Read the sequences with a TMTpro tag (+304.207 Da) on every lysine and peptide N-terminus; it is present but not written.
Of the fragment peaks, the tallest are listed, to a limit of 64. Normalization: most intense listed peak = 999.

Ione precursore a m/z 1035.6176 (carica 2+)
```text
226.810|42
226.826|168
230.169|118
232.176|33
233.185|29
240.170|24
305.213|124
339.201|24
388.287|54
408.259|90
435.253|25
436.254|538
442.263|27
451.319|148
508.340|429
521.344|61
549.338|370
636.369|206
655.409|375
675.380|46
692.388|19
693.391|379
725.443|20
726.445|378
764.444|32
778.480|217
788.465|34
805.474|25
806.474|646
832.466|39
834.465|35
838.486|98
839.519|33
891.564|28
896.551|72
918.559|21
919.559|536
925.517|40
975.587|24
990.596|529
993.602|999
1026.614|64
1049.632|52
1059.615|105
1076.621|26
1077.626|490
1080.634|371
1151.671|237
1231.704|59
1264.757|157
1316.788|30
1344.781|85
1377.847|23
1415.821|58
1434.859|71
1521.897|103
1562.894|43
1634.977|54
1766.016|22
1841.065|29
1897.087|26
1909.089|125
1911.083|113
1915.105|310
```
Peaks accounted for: 451.319 -> y1 | 508.340 -> y2 | 655.409 -> y3 | 726.445 -> y4 | 896.551 -> y6 | 993.602 -> y7 | 1080.634 -> y8 | 1151.671 -> y9 | 1264.757 -> y10 | 1377.847 -> y11 | 1434.859 -> y12 | 1521.897 -> y13 | 1634.977 -> y14 | 436.254 -> b1 | 549.338 -> b2 | 636.369 -> b3 | 693.391 -> b4 | 806.474 -> b5 | 919.559 -> b6 | 990.596 -> b7 | 1077.626 -> b8 | 1231.704 -> b10 | 1344.781 -> b11 | 1415.821 -> b12 | 1562.894 -> b13 | 675.380 -> b4-H2O | 788.465 -> b5-H2O | 1059.615 -> b8-H2O | 408.259 -> a1 | 521.344 -> a2 | 778.480 -> a5 | 891.564 -> a6 | 1049.632 -> a8 | 1316.788 -> a11 | 1026.614 -> precursor-H2O++ | 339.201 -> internal PGIA | 305.213 -> intact tag
Proposed sequence: MISGILASPGIAFGK
Probability correct: 0.99
Mods: only the fixed ones
Elemental formula: C83[13C]14H162N18[15N]4O24S
Calculated monoisotopic mass: 2069.2204 Da
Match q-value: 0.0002
Residues the ladder does not order: none

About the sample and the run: For digestion, trypsin was used. Instrument used: Orbitrap Fusion Lumos.